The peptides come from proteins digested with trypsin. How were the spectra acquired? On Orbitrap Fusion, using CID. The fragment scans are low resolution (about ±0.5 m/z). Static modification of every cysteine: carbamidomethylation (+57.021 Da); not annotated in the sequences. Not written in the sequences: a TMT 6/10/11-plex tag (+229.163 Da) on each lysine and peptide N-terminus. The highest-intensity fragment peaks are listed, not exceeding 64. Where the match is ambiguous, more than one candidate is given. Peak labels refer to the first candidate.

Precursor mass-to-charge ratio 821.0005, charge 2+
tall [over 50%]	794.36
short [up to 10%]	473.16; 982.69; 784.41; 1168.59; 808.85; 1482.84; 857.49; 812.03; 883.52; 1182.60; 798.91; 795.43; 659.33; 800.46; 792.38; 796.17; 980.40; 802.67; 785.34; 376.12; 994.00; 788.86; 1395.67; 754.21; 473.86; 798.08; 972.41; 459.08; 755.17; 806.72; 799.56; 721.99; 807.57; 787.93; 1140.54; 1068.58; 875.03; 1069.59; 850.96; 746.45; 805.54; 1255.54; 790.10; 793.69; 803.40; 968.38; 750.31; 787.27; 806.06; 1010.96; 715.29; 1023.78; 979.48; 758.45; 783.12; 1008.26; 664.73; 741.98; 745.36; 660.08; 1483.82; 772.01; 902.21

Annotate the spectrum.
y1 +K 376.12, y2 +P 473.16, y3 +W 659.33, y4 +V 758.45, y5 +V 857.49, y6 +D 972.41, y8 +PI 1182.60, b6 784.41, b7 +V 883.52, b8 +V 982.69, b9 +W 1168.59, prec-H2O(2+) 812.03, b6+i 785.34

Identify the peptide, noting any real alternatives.
AGTPIDVVWPK
Est. probability: 99%
Alternative assignments: -

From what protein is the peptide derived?
Spermidine/putrescine-binding periplasmic protein (potD, P0AFK9), residues 239 to 249.

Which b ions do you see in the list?
b6, b7, b8 and b9.

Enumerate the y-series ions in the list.
y1, y2, y3, y4, y5, y6 and y8.